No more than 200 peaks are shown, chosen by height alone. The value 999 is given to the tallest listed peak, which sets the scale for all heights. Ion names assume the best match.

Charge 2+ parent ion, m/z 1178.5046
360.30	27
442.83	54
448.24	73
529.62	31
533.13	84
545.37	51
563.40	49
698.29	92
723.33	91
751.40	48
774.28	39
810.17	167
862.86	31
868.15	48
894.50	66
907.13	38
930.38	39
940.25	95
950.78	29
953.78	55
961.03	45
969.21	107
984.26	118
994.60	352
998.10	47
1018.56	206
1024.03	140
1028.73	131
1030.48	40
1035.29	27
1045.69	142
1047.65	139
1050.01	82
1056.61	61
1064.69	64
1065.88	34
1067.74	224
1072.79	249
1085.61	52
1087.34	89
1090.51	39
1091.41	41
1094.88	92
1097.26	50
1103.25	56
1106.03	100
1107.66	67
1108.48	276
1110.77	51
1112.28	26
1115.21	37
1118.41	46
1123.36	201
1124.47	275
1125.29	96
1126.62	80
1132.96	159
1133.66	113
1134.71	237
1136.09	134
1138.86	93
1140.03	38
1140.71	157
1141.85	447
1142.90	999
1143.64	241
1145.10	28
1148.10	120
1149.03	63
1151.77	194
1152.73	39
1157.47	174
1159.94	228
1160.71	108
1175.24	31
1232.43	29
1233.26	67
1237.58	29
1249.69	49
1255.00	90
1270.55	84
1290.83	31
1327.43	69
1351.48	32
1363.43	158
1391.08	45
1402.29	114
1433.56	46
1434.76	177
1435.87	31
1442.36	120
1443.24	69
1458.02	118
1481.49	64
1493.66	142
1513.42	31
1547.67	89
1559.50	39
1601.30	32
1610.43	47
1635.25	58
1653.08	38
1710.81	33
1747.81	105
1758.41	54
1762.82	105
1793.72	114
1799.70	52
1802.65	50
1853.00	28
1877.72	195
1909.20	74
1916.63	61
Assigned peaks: 448.24 [y4], 563.40 [y5 +D], 1433.56 [y13], 1762.82 [y16 +ESL], 1877.72 [y17 +D], 1072.79 [y19++ +EH], 723.33 [b6], 810.17 [b7 +S], 994.60 [b9 +LA], 1107.66 [b10 +L], 1493.66 [b13 +EQE], 1793.72 [b16 +NAD], 1232.43 [y11-NH3], 1090.51 [b10-NH3]
Likeliest peptide: (-17.03)-QTEHDESLALEQENADDTEAK, 0.99
Modifications: cyclisation to pyroglutamate on the N-terminus | Molecular formula: C95H146N26O44 | Calculated monoisotopic mass: 2354.9986 Da | Mass error: -1.7 ppm | Bond coverage: 11 of 20 | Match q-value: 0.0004 | Organism: Ceratopteris richardii

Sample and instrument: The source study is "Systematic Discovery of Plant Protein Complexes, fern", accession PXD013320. The sample was sourced from Ceratopteris richardii. Experimental condition: run type: fraction series; material: frond extract; extract: native extract, size exclusion chromatography. The digesting enzyme was trypsin. The spectra were recorded on Orbitrap Fusion. Expect fragment mass errors of up to 0.5 m/z.